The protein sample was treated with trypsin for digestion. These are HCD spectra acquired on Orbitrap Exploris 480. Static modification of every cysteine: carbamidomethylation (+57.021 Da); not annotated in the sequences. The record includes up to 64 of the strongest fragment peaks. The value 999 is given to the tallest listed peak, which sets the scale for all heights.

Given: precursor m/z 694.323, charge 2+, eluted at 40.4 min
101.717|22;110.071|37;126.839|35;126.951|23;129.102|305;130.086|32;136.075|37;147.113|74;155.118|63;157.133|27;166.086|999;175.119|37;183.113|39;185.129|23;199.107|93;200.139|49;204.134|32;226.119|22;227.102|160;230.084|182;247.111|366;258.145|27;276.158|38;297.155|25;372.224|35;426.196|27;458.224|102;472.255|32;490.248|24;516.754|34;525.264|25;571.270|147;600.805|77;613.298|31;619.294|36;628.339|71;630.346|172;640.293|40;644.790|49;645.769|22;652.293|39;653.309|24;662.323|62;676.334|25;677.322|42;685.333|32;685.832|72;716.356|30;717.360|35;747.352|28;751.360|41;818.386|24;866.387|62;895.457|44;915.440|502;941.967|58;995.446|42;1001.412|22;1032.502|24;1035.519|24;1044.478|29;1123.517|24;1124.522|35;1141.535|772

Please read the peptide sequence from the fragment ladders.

Neutral mass 1386.631 Da (precursor m/z 694.323, 2+).

In the y series, reading runs from the C-terminus and begins at water plus a proton (19.018):
y1 147.113: +128.095 = K
y2 276.158: +129.045 = E
y4 490.248: +214.090 = a gap consistent with D + V
y5 619.294: +129.046 = E
y6 747.352: +128.058 = Q
y7 818.386: +71.034 = A
y8 915.440: +97.054 = P
y9 1044.478: +129.038 = E
y10 1141.535: +97.057 = P
The gap from the last y ion to the whole peptide (MH+) is 246.10, which corresponds to a gap consistent with M(+15.99) + V

Together the steps give [246.10 Da]PEPAQE[214.090 Da]EK, with each open stretch written as its mass.

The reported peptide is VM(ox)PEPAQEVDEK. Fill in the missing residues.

246.10: VM(ox), 246.104 by calculation
214.090: VD, 214.095 by calculation
Its calculated mass is 1386.634 Da, and the precursor gives 1386.631.

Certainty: firm
Fragment assignments:
129.10 y1-H2O
130.09 y1-NH3
147.11 y1
183.11 b2-CH4SO
199.11 internal PE-CO
227.10 internal PE
247.11 b2
258.15 y2-H2O
276.16 y2
297.16 internal PAQ
426.20 internal EPAQ
458.22 y8++
490.25 y4
525.26 internal PAQEV
571.27 y10++
619.29 y5
640.29 internal PAQEVD
644.79 y11++
652.29 internal PEPAQE
662.32 precursor-CH4SO++
747.35 y6
818.39 y7
915.44 y8
1044.48 y9
1123.52 y10-H2O
1141.54 y10